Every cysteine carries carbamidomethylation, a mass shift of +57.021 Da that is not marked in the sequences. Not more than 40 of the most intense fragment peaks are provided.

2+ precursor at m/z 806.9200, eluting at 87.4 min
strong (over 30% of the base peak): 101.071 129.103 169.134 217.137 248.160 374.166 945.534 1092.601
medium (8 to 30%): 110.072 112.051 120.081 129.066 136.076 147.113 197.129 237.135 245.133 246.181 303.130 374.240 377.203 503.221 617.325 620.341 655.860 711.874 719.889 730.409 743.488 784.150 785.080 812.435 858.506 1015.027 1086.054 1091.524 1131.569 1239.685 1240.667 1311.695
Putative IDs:
* SSQAFFSKLQDQVK | confident, 99%
Molecular formula: C72H113N19O23
Precursor error: -0.1 ppm
Matched intensity: 55%
Precursor neutral mass: 1611.825 Da
Residues the ladder does not order: Q10-D11
Ion assignments: 129.103 y1-H2O | 101.071 immonium Q | 374.166 b4 | 1092.601 y9 | 945.534 y8 | 303.130 b3 | 1239.685 y10 | 120.081 immonium F | 147.113 y1 | 655.860 y11 2+ | 620.341 y10 2+ | 374.240 y3 | 503.221 b5-H2O | 719.889 y12 2+ | 858.506 y7 | 730.409 y6 | 246.181 y2 | 617.325 y5

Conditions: The sample is from Homo sapiens. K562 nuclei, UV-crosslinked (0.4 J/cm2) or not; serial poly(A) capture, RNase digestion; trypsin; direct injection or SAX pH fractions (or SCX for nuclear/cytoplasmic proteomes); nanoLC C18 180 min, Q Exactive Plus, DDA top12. Conditions of this sample: strain: K562; material: nuclear fraction; extract: total protein; method: nanoLC-MS/MS Q Exactive Plus, data-dependent. The proteins underwent trypsin digestion. Fragmentation | HCD.